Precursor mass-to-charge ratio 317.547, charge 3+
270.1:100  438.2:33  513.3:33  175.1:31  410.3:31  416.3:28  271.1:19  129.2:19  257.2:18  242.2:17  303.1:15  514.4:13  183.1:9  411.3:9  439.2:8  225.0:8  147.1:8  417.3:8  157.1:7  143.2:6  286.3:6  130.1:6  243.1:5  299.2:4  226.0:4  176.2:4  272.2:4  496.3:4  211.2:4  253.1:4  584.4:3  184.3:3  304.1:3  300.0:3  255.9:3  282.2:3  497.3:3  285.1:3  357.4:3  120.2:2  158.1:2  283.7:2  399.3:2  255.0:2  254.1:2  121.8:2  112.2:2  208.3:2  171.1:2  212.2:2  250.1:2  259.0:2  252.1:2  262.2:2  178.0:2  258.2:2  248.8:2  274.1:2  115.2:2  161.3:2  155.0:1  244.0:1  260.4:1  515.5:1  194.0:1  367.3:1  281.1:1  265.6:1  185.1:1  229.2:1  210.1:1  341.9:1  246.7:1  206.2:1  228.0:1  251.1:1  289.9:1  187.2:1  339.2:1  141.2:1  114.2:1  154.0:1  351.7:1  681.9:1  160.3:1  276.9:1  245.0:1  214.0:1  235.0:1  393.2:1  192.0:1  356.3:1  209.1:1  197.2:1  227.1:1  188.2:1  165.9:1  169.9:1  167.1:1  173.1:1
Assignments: b2 270.1, b4 438.2, y4 513.3, y1 175.1, y3 416.3, y4++ 257.2, a2 242.2, y2 303.1, y4 13C 514.4, b4 13C 439.2, y3 13C 417.3, b2-NH3 253.1, y5 584.4, y2-H2O 285.1
Peptide call: RLPAPLKR
Probability correct: 99%
Theoretical neutral mass: 949.6185 Da
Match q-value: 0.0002
Precursor neutral mass: 949.619 Da
Order not shown by the fragments: R1-L2

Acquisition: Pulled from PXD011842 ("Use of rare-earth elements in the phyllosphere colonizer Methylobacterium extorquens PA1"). The sample was sourced from Methylorubrum extorquens PA1. Sample details: strain: PA1; material: bacterial cells. The peptides result from digestion with trypsin. Instrument and fragmentation method: Orbitrap Fusion, HCD. Expect fragment mass errors of up to 0.5 m/z.